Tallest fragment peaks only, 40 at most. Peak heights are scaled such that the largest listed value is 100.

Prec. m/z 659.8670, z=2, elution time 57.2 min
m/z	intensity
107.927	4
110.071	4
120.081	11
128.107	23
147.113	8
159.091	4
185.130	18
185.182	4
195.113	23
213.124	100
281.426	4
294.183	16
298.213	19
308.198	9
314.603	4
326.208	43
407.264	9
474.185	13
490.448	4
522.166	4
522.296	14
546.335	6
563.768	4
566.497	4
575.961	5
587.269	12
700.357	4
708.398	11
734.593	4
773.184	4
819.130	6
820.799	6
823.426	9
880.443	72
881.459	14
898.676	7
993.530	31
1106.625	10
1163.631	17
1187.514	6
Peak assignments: y1 +K (147.11) | y2 +F (294.18) | y3 +I (407.26) | y4 +D (522.30) | y6 +SV (708.40) | y7 +D (823.43) | y8 +G (880.44) | y9 +L (993.53) | y10 +L (1106.63) | y11 +G (1163.63) | b2 +(+42.01)-LG (213.12) | b3 +L (326.21) | b2-18 (195.11) | b3-18 (308.20) | a1 (128.11) | a2 (185.13) | a3 (298.21) | imm F (120.08)
Proposed sequence: (+42.01)-LGLLGDSVDIFK [99%]
PTMs: acetylation on the N-terminus | Molecular formula: C61H99N13O19 | Monoisotopic mass: 1317.7180 Da | Error: +1.1 ppm | Explained intensity: 78% | Backbone bonds with an ion: 10 of 11 | Protein: Bile salt-activated lipase (CEL, P19835) | Position in protein: 40-51 | Neutral mass: 1317.719 Da | Order not shown by the fragments: S7-V8

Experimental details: Sample source (organism): Homo sapiens. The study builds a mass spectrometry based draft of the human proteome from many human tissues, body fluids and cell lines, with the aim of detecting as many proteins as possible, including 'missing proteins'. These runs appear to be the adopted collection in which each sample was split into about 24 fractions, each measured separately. Proteolytic enzyme: trypsin. Note that fragmentation was by HCD.